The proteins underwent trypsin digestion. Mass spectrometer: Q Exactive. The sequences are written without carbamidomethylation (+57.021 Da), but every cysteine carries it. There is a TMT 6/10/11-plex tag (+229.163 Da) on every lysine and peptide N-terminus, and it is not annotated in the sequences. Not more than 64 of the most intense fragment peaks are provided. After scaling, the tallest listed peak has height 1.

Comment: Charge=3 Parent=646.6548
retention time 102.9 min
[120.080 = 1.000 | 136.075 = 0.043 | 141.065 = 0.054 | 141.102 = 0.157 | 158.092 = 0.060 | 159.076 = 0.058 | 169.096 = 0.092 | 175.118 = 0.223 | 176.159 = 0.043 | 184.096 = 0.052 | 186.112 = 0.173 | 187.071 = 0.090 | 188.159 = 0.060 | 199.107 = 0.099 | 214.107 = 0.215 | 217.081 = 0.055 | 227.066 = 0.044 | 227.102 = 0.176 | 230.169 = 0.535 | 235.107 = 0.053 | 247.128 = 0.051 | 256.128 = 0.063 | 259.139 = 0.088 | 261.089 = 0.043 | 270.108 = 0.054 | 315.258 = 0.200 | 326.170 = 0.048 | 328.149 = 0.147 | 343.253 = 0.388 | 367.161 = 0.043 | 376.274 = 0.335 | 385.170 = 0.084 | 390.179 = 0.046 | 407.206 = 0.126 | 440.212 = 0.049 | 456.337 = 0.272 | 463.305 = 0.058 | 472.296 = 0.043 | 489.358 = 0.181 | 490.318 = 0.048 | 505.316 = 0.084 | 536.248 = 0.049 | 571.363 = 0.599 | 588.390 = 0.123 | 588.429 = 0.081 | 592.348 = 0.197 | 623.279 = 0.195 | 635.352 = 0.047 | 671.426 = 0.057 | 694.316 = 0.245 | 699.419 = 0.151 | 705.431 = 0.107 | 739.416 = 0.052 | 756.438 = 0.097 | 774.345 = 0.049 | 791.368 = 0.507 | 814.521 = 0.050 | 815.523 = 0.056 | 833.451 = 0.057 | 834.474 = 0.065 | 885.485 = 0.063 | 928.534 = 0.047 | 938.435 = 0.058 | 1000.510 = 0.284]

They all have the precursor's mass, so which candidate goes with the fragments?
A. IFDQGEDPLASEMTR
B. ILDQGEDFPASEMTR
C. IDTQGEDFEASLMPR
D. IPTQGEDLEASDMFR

B

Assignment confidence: confident
What each peak is: {"F immonium": 120.080, "internal-AS-H2O": 141.065, "internal-PA-CO": 141.102, "y1-NH3": 158.092, "internal-AS": 159.076, "internal-PA": 169.096, "y1": 175.118, "internal-GE": 187.071, "internal-SE": 217.081, "cleaved tag": 230.169, "internal-PAS": 256.128, "y2-NH3": 259.139, "internal-EM": 261.089, "a1": 315.258, "b1": 343.253, "internal-PASE": 385.170, "y3-NH3": 390.179, "y3": 407.206, "b2": 456.337, "y4": 536.248, "b3": 571.363, "y5": 623.279, "a4": 671.426, "y6": 694.316, "b4": 699.419, "b5-NH3": 739.416, "b5": 756.438, "y7-NH3": 774.345, "y7": 791.368, "b6": 885.485, "y8": 938.435, "b7": 1000.510}